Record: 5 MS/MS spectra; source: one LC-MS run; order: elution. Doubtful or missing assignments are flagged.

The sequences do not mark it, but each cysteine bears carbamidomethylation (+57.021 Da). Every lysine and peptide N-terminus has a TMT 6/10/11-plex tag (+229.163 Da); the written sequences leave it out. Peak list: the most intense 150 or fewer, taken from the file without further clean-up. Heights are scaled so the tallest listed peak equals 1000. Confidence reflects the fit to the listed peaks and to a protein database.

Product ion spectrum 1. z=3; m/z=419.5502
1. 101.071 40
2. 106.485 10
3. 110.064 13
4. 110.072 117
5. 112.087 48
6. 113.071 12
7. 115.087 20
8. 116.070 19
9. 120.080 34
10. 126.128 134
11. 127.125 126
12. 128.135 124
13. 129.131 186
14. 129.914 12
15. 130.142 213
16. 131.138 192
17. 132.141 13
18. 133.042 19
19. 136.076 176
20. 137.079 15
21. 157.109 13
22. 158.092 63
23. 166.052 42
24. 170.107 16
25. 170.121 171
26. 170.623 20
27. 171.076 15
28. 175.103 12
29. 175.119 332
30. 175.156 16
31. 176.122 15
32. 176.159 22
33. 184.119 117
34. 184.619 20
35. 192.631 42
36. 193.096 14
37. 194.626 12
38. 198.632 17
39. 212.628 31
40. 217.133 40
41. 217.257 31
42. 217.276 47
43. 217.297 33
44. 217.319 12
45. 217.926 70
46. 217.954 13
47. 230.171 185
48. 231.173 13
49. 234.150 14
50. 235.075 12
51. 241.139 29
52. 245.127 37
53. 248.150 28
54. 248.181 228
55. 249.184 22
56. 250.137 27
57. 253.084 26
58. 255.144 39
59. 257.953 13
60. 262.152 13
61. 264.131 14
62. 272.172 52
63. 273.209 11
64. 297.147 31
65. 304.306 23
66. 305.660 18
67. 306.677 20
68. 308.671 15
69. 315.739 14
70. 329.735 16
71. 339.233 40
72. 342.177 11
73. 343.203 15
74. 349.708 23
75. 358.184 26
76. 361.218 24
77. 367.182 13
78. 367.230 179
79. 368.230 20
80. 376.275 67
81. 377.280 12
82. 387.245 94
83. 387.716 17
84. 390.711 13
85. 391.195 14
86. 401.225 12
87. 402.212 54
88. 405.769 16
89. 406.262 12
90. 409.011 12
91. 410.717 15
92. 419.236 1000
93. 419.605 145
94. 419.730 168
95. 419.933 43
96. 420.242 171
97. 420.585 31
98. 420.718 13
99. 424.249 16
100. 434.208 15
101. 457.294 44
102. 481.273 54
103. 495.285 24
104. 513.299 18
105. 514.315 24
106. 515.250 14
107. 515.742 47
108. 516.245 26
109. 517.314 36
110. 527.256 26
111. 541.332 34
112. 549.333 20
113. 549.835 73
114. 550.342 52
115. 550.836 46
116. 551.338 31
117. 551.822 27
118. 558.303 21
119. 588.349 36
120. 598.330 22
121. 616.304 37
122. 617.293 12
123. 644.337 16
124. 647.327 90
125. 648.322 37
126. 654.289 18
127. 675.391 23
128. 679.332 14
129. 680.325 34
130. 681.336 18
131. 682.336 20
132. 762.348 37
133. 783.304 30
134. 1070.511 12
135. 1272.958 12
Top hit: HCITGDAPR as its M+1 isotope, probability 0.90
Molecular formula: C49[13C]4H87N16[15N]O16S
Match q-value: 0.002
Protein: ubiquitinyl hydrolase 1 (Usp35, F1M8S4)
Interpreted peaks:
| m/z | ion |
|---|---|
| 110.072 | H immonium |
| 112.087 | R-NH3 immonium |
| 126.128 | tag reporter |
| 127.125 | tag reporter |
| 128.135 | tag reporter |
| 129.131 | tag reporter |
| 130.142 | tag reporter |
| 131.138 | tag reporter |
| 132.141 | tag reporter isotope |
| 133.042 | C(cam) immonium |
| 157.109 | y1-H2O |
| 158.092 | y1-NH3 |
| 175.119 | y1 |
| 176.122 | y1 isotope |
| 184.119 | b1²⁺ |
| 184.619 | b1²⁺ isotope |
| 230.171 | cleaved tag |
| 231.173 | cleaved tag isotope |
| 255.144 | y2-NH3 |
| 264.131 | b2²⁺ |
| 272.172 | y2 |
| 339.233 | a1 |
| 343.203 | y3 |
| 367.230 | b1 |
| 368.230 | b1 isotope |
| 390.711 | b5-H2O²⁺ |
| 515.250 | y5 |
| 527.256 | b2 |
| 616.304 | y6 |

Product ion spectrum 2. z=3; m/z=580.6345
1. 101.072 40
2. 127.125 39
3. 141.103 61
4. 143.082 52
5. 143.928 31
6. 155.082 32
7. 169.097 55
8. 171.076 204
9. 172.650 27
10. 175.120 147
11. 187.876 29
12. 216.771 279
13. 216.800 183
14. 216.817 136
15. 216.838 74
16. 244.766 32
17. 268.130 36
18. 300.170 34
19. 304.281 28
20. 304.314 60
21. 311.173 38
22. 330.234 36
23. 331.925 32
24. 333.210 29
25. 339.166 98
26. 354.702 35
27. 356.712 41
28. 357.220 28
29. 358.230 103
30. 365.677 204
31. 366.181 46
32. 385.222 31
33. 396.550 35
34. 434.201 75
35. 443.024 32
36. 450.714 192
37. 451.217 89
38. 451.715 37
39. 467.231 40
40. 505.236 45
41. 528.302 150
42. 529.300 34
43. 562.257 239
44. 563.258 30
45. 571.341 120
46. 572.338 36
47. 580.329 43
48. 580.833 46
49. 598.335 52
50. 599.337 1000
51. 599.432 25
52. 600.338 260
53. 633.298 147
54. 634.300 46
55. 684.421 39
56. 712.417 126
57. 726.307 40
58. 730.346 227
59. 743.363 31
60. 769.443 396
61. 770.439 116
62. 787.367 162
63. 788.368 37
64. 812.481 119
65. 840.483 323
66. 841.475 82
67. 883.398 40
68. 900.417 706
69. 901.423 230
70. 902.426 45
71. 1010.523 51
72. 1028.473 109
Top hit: GAP(ox)GAIGAP(ox)GPAGASGDR, probability 0.75
Interpreted peaks:
| m/z | ion |
|---|---|
| 127.125 | tag reporter |
| 141.103 | internal-PA-CO |
| 143.082 | internal-P(ox)G-CO |
| 155.082 | internal-GP |
| 169.097 | internal-PA |
| 171.076 | internal-P(ox)G |
| 175.120 | y1 |
| 268.130 | internal-P(ox)GP |
| 330.234 | a2 |
| 339.166 | internal-AP(ox)GP |
| 358.230 | b2 |
| 365.677 | y8²⁺ |
| 366.181 | y8²⁺ isotope |
| 434.201 | y4 |
| 450.714 | y10²⁺ |
| 451.217 | y10²⁺ isotope |
| 451.715 | y10²⁺ 2nd isotope |
| 505.236 | y5 |
| 528.302 | b4 |
| 529.300 | b4 isotope |
| 562.257 | y6 |
| 563.258 | y6 isotope |
| 571.341 | a5 |
| 599.337 | b5 |
| 600.338 | b5 isotope |
| 633.298 | y7 |
| 634.300 | y7 isotope |
| 684.421 | a6 |
| 712.417 | b6 |
| 730.346 | y8 |
| 769.443 | b7 |
| 770.439 | b7 isotope |
| 787.367 | y9 |
| 788.368 | y9 isotope |
| 812.481 | a8 |
| 840.483 | b8 |
| 883.398 | y10-NH3 |
| 900.417 | y10 |
| 901.423 | y10 isotope |
| 902.426 | y10 2nd isotope |
| 1028.473 | y12 |

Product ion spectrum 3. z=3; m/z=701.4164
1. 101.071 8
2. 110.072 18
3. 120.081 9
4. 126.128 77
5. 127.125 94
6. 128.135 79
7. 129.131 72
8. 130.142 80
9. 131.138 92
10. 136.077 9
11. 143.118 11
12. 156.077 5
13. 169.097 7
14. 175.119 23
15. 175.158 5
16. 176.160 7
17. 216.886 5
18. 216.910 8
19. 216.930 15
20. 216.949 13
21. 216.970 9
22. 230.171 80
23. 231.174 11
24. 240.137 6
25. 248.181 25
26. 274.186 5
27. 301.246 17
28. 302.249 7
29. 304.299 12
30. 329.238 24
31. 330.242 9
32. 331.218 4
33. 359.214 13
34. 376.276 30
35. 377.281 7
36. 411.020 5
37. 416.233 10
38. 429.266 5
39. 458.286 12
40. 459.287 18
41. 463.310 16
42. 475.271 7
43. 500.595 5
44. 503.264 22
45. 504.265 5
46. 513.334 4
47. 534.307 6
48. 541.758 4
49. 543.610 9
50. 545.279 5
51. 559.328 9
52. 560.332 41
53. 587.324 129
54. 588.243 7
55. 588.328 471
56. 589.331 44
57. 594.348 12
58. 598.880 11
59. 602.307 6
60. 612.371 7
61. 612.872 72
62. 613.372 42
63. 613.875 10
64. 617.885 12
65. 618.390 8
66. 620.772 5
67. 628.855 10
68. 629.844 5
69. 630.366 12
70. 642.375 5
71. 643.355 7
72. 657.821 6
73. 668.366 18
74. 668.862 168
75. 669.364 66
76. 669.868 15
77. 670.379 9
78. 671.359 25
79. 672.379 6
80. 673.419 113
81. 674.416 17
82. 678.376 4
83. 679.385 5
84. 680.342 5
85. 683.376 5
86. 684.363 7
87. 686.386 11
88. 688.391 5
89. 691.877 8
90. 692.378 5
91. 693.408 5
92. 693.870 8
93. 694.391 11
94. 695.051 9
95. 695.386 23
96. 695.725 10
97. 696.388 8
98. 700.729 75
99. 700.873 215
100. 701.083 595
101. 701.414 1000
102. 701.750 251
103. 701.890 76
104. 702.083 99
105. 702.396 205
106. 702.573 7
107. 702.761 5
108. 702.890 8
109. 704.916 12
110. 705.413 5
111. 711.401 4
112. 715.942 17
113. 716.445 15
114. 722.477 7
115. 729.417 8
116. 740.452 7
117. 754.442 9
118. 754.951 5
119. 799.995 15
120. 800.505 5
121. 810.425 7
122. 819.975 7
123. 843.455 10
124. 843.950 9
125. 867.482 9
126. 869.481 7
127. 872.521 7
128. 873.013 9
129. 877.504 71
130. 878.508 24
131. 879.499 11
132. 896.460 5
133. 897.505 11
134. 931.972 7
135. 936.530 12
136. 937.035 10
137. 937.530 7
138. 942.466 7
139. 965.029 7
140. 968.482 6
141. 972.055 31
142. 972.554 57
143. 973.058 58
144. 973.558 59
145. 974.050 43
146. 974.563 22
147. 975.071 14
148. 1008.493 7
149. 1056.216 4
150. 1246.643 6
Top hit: EGSPAPVKPSVMSK as its M+1 isotope, probability 0.99
Molecular formula: C85[13C]12H164N19[15N]3O26S
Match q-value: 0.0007
Interpreted peaks:
| m/z | ion |
|---|---|
| 126.128 | tag reporter |
| 127.125 | tag reporter |
| 128.135 | tag reporter |
| 129.131 | tag reporter |
| 130.142 | tag reporter |
| 131.138 | tag reporter |
| 230.171 | cleaved tag |
| 231.174 | cleaved tag isotope |
| 331.218 | a1 |
| 359.214 | b1 |
| 376.276 | y1 |
| 377.281 | y1 isotope |
| 416.233 | b2 |
| 463.310 | y2 |
| 475.271 | a3 |
| 503.264 | b3 |
| 504.265 | b3 isotope |
| 594.348 | y3 |
| 612.872 | b8²⁺ |
| 613.372 | b8²⁺ isotope |
| 613.875 | b8²⁺ 2nd isotope |
| 617.885 | y7²⁺ |
| 618.390 | y7²⁺ isotope |
| 671.359 | b5 |
| 693.408 | y4 |
| 701.083 | parent³⁺ |
| 701.414 | parent³⁺ isotope |
| 701.750 | parent³⁺ 2nd isotope |
| 702.083 | parent³⁺ 3rd isotope |
| 704.916 | b10²⁺ |
| 705.413 | b10²⁺ isotope |
| 715.942 | y9²⁺ |
| 716.445 | y9²⁺ isotope |
| 754.442 | b11²⁺ |
| 799.995 | y11²⁺ |
| 819.975 | b12²⁺ |
| 867.482 | b7 |
| 877.504 | y6 |
| 878.508 | y6 isotope |

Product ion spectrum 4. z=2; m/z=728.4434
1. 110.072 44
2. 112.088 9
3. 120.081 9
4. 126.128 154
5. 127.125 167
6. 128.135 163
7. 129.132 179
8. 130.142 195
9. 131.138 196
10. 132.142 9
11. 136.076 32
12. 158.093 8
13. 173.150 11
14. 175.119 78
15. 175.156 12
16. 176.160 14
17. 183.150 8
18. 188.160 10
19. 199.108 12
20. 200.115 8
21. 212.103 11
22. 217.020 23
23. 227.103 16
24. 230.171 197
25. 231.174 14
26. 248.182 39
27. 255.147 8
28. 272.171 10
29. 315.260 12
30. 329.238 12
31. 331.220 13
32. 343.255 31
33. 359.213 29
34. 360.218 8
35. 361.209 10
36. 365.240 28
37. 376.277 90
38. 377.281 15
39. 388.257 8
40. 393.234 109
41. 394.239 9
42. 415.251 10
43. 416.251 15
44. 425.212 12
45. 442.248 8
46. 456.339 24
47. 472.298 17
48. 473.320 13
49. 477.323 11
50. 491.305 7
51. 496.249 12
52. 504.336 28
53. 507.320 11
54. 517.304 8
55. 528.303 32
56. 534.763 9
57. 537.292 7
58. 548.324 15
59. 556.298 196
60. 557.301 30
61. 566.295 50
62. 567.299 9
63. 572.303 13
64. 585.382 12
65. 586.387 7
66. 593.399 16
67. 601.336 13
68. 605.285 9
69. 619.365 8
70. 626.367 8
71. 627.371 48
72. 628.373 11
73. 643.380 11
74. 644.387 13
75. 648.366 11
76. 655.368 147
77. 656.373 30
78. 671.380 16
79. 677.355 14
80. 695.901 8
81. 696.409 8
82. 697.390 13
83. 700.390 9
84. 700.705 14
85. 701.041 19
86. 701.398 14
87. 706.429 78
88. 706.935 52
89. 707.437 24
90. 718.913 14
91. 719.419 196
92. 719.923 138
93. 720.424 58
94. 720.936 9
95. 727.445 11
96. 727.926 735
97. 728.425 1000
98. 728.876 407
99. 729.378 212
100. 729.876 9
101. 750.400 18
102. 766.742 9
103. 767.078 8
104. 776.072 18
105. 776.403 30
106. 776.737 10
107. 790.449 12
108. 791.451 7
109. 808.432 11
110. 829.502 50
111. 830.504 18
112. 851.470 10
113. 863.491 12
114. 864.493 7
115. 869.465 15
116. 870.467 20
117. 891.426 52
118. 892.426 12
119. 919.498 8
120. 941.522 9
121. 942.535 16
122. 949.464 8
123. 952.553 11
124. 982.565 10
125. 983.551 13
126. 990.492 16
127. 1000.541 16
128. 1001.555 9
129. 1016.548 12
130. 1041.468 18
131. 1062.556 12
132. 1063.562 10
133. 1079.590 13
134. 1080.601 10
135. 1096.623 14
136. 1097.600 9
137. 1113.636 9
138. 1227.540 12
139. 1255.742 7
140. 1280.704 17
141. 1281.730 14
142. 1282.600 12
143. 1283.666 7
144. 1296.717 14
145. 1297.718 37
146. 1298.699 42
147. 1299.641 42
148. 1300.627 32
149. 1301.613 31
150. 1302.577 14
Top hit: LIHIMDQK, probability 0.70
Interpreted peaks:
| m/z | ion |
|---|---|
| 110.072 | H immonium |
| 126.128 | tag reporter |
| 127.125 | tag reporter |
| 128.135 | tag reporter |
| 129.132 | tag reporter |
| 130.142 | tag reporter |
| 131.138 | tag reporter |
| 132.142 | tag reporter isotope |
| 230.171 | cleaved tag |
| 231.174 | cleaved tag isotope |
| 315.260 | a1 |
| 343.255 | b1 |
| 376.277 | y1 |
| 377.281 | y1 isotope |
| 456.339 | b2 |
| 504.336 | y2 |
| 593.399 | b3 |
| 619.365 | y3 |
| 750.400 | y4 |
| 863.491 | y5 |
| 864.493 | y5 isotope |
| 952.553 | b6 |
| 1000.541 | y6 |
| 1113.636 | y7 |

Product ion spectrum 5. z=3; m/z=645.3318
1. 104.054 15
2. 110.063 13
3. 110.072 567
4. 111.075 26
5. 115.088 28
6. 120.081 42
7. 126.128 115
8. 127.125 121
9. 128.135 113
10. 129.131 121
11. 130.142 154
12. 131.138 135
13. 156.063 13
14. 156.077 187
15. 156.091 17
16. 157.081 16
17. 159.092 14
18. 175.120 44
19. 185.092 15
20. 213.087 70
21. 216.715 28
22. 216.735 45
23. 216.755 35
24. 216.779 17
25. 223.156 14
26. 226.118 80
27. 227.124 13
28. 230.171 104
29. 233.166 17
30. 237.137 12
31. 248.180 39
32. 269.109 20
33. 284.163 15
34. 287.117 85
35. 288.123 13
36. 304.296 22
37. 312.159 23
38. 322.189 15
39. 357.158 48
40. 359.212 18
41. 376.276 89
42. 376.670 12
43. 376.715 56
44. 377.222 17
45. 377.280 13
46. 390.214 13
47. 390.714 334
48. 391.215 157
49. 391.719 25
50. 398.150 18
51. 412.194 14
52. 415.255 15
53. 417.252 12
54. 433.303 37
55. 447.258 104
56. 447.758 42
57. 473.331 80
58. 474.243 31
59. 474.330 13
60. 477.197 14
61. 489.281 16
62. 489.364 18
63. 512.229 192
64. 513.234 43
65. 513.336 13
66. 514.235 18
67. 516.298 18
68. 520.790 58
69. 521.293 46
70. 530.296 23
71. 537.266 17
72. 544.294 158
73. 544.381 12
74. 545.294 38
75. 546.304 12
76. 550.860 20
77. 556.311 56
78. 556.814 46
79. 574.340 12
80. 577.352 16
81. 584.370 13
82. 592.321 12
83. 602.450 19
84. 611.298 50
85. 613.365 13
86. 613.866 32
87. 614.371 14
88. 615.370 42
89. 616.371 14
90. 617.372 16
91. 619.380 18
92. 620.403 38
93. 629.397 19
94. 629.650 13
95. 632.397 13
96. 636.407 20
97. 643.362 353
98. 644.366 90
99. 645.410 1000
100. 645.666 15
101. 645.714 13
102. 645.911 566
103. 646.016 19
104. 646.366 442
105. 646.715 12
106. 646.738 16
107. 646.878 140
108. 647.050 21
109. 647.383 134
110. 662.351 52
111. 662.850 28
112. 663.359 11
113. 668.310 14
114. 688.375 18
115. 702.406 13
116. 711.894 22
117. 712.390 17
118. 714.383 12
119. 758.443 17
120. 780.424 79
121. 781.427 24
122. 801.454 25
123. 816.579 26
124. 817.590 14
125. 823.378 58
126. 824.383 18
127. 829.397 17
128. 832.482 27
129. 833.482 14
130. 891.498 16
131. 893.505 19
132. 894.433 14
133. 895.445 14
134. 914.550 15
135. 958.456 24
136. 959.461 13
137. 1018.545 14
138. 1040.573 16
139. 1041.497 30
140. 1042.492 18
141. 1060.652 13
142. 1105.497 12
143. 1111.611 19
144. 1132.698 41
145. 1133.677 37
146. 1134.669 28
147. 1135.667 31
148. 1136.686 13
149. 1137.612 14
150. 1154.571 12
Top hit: GGAEVHIFAPDVPQMH, probability 0.99
Molecular formula: C84[13C]4H133N22[15N]O24S
Precursor error: +0.9 ppm
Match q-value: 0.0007
Cleavage: one end was not made by the enzyme
Interpreted peaks:
| m/z | ion |
|---|---|
| 104.054 | M immonium |
| 110.072 | H immonium |
| 111.075 | H immonium isotope |
| 120.081 | F immonium |
| 126.128 | tag reporter |
| 127.125 | tag reporter |
| 128.135 | tag reporter |
| 129.131 | tag reporter |
| 130.142 | tag reporter |
| 131.138 | tag reporter |
| 156.077 | y1 |
| 157.081 | y1 isotope |
| 185.092 | internal-PD-CO |
| 213.087 | internal-PD |
| 226.118 | internal-PQ |
| 227.124 | internal-PQ isotope |
| 230.171 | cleaved tag |
| 237.137 | internal-VH |
| 269.109 | y2-H2O |
| 287.117 | y2 |
| 288.123 | y2 isotope |
| 357.158 | internal-PQM |
| 390.714 | b6²⁺ |
| 391.215 | b6²⁺ isotope |
| 391.719 | b6²⁺ 2nd isotope |
| 398.150 | y3-NH3 |
| 412.194 | y7²⁺ |
| 415.255 | b3 |
| 447.258 | b7²⁺ |
| 447.758 | b7²⁺ isotope |
| 512.229 | y4 |
| 513.234 | y4 isotope |
| 514.235 | y4 2nd isotope |
| 516.298 | a4 |
| 520.790 | b8²⁺ |
| 521.293 | b8²⁺ isotope |
| 537.266 | internal-PDVPQ |
| 544.294 | b4 |
| 545.294 | b4 isotope |
| 556.311 | b9²⁺ |
| 556.814 | b9²⁺ isotope |
| 611.298 | y5 |
| 615.370 | a5 |
| 616.371 | a5 isotope |
| 643.362 | b5 |
| 644.366 | b5 isotope |
| 662.351 | b11²⁺ |
| 662.850 | b11²⁺ isotope |
| 668.310 | internal-PDVPQM |
| 780.424 | b6 |
| 781.427 | b6 isotope |
| 823.378 | y7 |
| 824.383 | y7 isotope |
| 893.505 | b7 |
| 1040.573 | b8 |
| 1111.611 | b9 |
| 1154.571 | y10 |

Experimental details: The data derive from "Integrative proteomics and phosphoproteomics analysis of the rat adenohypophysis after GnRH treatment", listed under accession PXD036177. Sample source (organism): Rattus norvegicus. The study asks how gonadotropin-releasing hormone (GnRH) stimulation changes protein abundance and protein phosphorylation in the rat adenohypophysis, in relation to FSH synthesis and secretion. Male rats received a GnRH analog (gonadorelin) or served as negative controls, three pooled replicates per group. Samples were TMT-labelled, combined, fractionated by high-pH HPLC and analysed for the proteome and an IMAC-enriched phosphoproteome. Recorded for this sample: material: adenohypophysis; multiplexed conditions: negative control and GnRH (gonadorelin) treated. The peptides come from proteins digested with trypsin. Instrument and fragmentation method: Q Exactive HF, HCD.